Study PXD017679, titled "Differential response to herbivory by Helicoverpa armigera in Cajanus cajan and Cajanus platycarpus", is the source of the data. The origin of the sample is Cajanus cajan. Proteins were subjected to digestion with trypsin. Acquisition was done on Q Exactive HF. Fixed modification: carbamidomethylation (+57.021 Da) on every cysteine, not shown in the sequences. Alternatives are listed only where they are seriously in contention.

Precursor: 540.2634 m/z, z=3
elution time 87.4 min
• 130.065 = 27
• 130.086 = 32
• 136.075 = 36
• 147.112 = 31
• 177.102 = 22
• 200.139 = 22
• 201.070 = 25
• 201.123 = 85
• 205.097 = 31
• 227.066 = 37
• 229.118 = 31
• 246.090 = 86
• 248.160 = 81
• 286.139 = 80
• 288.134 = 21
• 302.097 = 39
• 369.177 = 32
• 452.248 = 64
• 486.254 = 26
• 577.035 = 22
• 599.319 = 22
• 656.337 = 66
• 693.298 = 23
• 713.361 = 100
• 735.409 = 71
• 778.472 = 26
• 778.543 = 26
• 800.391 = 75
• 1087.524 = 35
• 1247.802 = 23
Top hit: VEDGIFGTSGGFGFTK, 0.99
Precursor mass error: +0.5 ppm; Explained intensity: 61%; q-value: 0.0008; Observed mass: 1617.768 Da
Explained peaks:
• 130.065 = 27 [unassigned]
• 130.086 = 32 [y1-NH3]
• 136.075 = 36 [unassigned]
• 147.112 = 31 [y1]
• 177.102 = 22 [int. FG-CO]
• 200.139 = 22 [unassigned]
• 201.070 = 25 [unassigned]
• 201.123 = 85 [a2]
• 205.097 = 31 [int. FG]
• 227.066 = 37 [unassigned]
• 229.118 = 31 [b2]
• 246.090 = 86 [unassigned]
• 248.160 = 81 [y2]
• 286.139 = 80 [int. DGI]
• 288.134 = 21 [unassigned]
• 302.097 = 39 [int. EDG]
• 369.177 = 32 [unassigned]
• 452.248 = 64 [y4]
• 486.254 = 26 [unassigned]
• 577.035 = 22 [unassigned]
• 599.319 = 22 [y5]
• 656.337 = 66 [y6]
• 693.298 = 23 [unassigned]
• 713.361 = 100 [y7]
• 735.409 = 71 [unassigned]
• 778.472 = 26 [unassigned]
• 778.543 = 26 [unassigned]
• 800.391 = 75 [y8]
• 1087.524 = 35 [y11-H2O]
• 1247.802 = 23 [unassigned]